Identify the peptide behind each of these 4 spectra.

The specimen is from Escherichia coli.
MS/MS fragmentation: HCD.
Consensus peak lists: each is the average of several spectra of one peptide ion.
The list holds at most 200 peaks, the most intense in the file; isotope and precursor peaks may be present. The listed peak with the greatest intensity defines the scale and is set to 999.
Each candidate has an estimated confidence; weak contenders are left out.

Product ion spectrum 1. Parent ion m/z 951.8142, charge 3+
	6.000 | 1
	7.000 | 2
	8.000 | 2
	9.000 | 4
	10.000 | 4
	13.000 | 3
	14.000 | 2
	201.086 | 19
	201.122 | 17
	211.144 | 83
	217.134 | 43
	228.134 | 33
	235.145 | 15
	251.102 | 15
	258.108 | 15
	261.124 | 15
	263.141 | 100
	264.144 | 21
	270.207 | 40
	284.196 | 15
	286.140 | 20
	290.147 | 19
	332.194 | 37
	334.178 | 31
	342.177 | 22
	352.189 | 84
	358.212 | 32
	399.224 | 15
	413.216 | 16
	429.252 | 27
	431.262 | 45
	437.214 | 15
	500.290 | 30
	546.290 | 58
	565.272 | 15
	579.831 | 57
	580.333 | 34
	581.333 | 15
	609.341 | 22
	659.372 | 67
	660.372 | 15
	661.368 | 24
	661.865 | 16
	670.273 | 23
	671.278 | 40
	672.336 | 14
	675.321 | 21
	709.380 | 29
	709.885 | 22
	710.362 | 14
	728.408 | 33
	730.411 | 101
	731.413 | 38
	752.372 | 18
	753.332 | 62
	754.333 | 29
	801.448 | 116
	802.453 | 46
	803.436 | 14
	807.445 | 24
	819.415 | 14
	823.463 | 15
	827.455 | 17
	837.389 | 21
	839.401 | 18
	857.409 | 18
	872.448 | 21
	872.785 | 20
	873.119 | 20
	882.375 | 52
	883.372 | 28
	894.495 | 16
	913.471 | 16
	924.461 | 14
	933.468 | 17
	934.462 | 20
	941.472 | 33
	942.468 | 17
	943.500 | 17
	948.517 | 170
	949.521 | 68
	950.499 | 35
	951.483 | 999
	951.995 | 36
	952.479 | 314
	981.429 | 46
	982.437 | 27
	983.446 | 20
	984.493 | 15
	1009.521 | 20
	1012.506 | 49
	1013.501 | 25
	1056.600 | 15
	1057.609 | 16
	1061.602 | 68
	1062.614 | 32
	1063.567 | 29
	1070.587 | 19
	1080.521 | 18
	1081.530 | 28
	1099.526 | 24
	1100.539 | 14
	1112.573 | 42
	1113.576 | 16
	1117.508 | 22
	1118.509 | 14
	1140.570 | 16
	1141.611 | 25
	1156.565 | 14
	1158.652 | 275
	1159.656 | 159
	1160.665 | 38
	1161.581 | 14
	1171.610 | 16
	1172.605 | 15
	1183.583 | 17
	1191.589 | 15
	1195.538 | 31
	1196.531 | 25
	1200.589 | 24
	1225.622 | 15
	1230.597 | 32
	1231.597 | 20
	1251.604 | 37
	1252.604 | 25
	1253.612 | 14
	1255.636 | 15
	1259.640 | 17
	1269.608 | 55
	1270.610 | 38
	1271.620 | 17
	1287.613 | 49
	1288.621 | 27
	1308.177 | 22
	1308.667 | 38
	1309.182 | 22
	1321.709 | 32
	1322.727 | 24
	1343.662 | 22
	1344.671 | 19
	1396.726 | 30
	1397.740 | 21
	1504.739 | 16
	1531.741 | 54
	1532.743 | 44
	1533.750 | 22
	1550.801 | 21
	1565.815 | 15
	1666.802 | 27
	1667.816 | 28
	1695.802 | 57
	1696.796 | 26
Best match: LNN(deam)AFMLHASTSPFYPLFAALDVNAK (confidence 90%) / LN(deam)NAFMLHASTSPFYPLFAALDVNAK (confidence 5%)
Too few site-determining ions to place the modification firmly.
What each peak is, taking the likeliest candidate:
- 201.122: y2-17
- 228.134: b2
- 286.140: int TSP
- 290.147: int FAA
- 332.194: y3
- 358.212: int PLF
- 399.224: int ALDV
- 429.252: int PLFA
- 431.262: y4
- 500.290: int PLFAA
- 546.290: y5
- 579.831: y11^2
- 580.333: y11^2 iso1
- 659.372: y6
- 660.372: y6 iso1
- 661.368: y12^2
- 661.865: y12^2 iso1
- 730.411: y7
- 731.413: y7 iso1
- 801.448: y8
- 802.453: y8 iso1
- 839.401: b15-18^2
- 948.517: y9
- 949.521: y9 iso1
- 1061.602: y10
- 1062.614: y10 iso1
- 1158.652: y11
- 1159.656: y11 iso1
- 1160.665: y11 iso2
- 1321.709: y12
- 1322.727: y12 iso1
- 1695.802: b15
- 1696.796: b15 iso1

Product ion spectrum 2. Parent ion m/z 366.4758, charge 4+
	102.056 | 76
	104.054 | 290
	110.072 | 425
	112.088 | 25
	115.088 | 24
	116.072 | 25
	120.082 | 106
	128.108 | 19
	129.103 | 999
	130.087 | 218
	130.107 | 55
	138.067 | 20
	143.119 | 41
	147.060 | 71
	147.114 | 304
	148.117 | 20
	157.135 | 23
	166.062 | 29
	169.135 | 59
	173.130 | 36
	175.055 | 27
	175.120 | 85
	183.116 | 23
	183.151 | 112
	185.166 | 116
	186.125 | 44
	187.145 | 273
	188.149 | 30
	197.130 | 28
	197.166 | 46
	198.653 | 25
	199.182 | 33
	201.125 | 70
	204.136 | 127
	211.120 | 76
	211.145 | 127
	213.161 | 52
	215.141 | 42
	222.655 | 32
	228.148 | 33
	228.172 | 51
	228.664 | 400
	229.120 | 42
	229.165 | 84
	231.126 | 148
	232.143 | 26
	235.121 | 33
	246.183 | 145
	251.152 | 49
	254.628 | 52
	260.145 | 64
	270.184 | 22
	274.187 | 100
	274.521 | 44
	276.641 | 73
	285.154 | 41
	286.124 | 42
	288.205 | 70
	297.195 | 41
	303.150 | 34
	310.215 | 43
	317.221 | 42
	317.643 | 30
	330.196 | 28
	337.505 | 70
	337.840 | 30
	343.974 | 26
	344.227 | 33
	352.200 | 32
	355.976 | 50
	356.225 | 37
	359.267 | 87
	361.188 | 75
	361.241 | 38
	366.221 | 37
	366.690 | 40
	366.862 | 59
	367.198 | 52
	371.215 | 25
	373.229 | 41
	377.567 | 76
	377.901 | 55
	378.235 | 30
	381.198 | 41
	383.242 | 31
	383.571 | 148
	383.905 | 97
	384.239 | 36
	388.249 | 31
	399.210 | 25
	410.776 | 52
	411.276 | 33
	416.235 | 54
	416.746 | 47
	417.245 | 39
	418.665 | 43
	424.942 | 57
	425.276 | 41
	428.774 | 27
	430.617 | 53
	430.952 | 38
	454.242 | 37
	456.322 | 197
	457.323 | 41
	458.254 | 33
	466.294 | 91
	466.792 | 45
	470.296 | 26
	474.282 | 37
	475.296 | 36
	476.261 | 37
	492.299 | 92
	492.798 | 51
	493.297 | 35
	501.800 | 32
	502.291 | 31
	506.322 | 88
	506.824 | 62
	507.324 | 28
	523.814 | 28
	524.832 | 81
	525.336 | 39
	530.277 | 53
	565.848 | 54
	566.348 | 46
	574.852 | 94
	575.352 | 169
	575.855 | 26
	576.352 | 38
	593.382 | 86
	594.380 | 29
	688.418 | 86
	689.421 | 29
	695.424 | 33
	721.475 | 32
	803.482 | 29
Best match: (ac)-MKIVEVKHPLVK (confidence 99%)
What each peak is:
- 102.056: imm E
- 104.054: imm M
- 110.072: imm H
- 129.103: y1-18
- 130.087: y1-17
- 130.107: y1-18 iso1
- 147.114: y1
- 148.117: y1 iso1
- 228.172: y2-18
- 228.664: y4^2
- 229.165: y4^2 iso1
- 246.183: y2
- 274.187: y7^3
- 274.521: y7^3 iso1
- 297.195: y5^2
- 310.215: int PLV
- 359.267: y3
- 361.241: y6^2
- 410.776: y7^2
- 411.276: y7^2 iso1
- 430.617: y11^3
- 430.952: y11^3 iso1
- 456.322: y4
- 457.323: y4 iso1
- 466.294: y8-18^2
- 466.792: y8-18^2 iso1
- 470.296: int KIVE
- 475.296: y8^2
- 524.832: y9^2
- 525.336: y9^2 iso1
- 593.382: y5
- 594.380: y5 iso1
- 721.475: y6

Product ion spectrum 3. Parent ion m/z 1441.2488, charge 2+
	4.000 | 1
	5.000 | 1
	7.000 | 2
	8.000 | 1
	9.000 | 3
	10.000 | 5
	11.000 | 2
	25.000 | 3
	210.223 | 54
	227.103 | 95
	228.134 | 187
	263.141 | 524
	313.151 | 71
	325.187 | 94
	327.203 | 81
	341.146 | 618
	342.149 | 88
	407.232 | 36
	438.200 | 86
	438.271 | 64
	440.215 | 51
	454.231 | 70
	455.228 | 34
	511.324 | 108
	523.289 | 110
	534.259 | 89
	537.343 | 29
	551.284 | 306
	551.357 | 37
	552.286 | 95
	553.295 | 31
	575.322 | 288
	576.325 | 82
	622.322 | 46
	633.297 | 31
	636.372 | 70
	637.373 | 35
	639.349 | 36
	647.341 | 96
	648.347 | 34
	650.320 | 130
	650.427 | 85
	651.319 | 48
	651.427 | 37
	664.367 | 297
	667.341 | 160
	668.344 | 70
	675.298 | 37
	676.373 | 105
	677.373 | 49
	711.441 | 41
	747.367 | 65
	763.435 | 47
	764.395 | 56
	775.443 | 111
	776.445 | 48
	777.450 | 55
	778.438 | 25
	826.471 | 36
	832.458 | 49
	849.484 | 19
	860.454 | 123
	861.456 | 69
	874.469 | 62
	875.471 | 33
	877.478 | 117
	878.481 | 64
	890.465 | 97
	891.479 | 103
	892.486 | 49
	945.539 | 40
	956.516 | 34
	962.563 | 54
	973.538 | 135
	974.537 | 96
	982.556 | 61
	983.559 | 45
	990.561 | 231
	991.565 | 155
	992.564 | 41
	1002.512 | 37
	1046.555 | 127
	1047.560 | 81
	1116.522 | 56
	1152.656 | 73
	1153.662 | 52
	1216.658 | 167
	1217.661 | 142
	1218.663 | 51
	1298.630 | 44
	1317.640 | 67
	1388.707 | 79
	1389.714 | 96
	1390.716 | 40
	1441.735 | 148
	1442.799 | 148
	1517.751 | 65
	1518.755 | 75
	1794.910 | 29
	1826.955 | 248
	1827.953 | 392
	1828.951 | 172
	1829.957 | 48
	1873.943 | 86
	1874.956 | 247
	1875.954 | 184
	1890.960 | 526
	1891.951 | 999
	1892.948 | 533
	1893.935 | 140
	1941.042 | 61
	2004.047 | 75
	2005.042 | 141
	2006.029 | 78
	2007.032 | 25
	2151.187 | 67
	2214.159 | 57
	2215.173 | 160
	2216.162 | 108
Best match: LNVPEN(deam)PIIPYIEGDGIGVDVTPAM(ox)LK (confidence 98%)
What each peak is:
- 228.134: b2
- 327.203: b3
- 407.232: y3
- 440.215: int NVPE
- 511.324: y5-64
- 575.322: y5
- 576.325: y5 iso1
- 650.320: b6-18
- 651.319: b6-18 iso1
- 675.298: int PYIEGD
- 676.373: y6
- 677.373: y6 iso1
- 711.441: y7-64
- 747.367: b7-18
- 775.443: y7
- 776.445: y7 iso1
- 826.471: y8-64
- 860.454: b8-18
- 861.456: b8-18 iso1
- 890.465: y8
- 891.479: y8 iso1
- 892.486: y8 iso2
- 973.538: b9-18
- 974.537: b9-18 iso1
- 982.556: y10-64
- 983.559: y10-64 iso1
- 1002.512: y19^2
- 1046.555: y10
- 1047.560: y10 iso1
- 1152.656: y12-64
- 1153.662: y12-64 iso1
- 1216.658: y12
- 1217.661: y12 iso1
- 1218.663: y12 iso2
- 1388.707: y14
- 1389.714: y14 iso1
- 1390.716: y14 iso2
- 1517.751: y15
- 1518.755: y15 iso1
- 1826.955: y18-64
- 1827.953: y18-64 iso1
- 1828.951: y18-64 iso2
- 1829.957: y18-64 iso3
- 1873.943: y18-17
- 1874.956: b18-18
- 1875.954: b18-18 iso1
- 1890.960: y18
- 1891.951: y18 iso1
- 1892.948: y18 iso2
- 1893.935: y18 iso3
- 2004.047: y19
- 2005.042: y19 iso1
- 2006.029: y19 iso2
- 2007.032: y19 iso3
- 2214.159: y21

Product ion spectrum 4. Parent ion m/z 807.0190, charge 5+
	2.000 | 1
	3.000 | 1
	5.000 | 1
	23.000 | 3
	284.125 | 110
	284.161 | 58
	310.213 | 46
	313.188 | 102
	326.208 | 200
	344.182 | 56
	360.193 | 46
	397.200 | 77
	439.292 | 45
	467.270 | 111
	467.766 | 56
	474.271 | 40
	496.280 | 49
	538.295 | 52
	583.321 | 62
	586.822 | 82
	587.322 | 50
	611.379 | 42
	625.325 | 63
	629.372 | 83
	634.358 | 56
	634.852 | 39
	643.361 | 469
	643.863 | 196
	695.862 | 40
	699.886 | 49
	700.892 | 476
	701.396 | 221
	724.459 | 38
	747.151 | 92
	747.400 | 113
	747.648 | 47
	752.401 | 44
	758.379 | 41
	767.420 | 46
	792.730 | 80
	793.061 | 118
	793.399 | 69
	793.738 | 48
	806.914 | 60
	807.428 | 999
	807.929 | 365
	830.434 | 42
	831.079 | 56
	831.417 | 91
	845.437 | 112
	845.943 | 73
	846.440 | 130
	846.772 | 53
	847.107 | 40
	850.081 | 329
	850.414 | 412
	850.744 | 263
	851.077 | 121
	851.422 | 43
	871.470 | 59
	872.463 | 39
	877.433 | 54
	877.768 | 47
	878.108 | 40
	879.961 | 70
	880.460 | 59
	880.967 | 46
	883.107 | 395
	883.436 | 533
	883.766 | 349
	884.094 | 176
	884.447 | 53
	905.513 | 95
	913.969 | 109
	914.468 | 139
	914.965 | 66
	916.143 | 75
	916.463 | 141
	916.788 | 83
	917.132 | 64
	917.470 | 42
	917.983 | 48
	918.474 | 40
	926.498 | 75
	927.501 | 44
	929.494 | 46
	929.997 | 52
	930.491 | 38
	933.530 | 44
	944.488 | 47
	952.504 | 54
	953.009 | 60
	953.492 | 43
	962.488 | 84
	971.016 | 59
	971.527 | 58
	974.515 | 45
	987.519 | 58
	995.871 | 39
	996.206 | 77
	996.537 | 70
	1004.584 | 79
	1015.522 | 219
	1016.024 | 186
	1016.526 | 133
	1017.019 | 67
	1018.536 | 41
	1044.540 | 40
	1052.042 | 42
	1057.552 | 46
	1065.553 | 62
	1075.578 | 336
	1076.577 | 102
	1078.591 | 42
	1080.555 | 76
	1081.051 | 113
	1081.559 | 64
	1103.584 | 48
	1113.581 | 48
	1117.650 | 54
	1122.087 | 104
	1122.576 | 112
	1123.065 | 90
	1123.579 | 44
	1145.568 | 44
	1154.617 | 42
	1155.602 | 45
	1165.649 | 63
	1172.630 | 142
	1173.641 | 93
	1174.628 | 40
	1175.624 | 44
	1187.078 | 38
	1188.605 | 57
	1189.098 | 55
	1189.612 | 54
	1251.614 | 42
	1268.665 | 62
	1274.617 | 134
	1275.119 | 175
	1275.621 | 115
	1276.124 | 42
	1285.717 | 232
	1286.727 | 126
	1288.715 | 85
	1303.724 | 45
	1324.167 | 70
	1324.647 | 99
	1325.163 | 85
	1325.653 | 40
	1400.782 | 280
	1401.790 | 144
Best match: LLTSPVLYNGNLVVGDSEGYLHWINVEDGRFVAQQK (confidence 90%)
What each peak is:
- 284.161: int SPV
- 310.213: b3-18
- 467.270: y8^2
- 467.766: y8^2 iso1
- 474.271: y4
- 587.322: int PVLYN
- 611.379: b6
- 695.862: y12^2
- 724.459: b7
- 752.401: y13^2
- 792.730: y20^3
- 793.061: y20^3 iso1
- 793.399: y20^3 iso2
- 793.738: y20^3 iso3
- 831.079: y21^3
- 831.417: y21^3 iso1
- 845.437: y14^2
- 845.943: y14^2 iso1
- 846.440: y14^2 iso2
- 850.081: y22^3
- 850.414: y22^3 iso1
- 850.744: y22^3 iso2
- 851.077: y22^3 iso3
- 883.107: y23^3
- 883.436: y23^3 iso1
- 883.766: y23^3 iso2
- 884.094: y23^3 iso3
- 913.969: y15^2
- 914.468: y15^2 iso1
- 914.965: y15^2 iso2
- 916.143: y24^3
- 916.463: y24^3 iso1
- 916.788: y24^3 iso2
- 917.132: y24^3 iso3
- 933.530: y8
- 1052.042: y17^2
- 1080.555: y18^2
- 1081.051: y18^2 iso1
- 1081.559: y18^2 iso2
- 1154.617: b11-18
- 1155.602: b11-17
- 1172.630: b11
- 1173.641: b11 iso1
- 1174.628: b11 iso2
- 1175.624: b11 iso3
- 1188.605: y20^2
- 1189.098: y20^2 iso1
- 1189.612: y20^2 iso2
- 1268.665: b12-17
- 1274.617: y22^2
- 1275.119: y22^2 iso1
- 1275.621: y22^2 iso2
- 1276.124: y22^2 iso3
- 1285.717: b12
- 1286.727: b12 iso1
- 1324.167: y23^2
- 1324.647: y23^2 iso1
- 1325.163: y23^2 iso2
- 1325.653: y23^2 iso3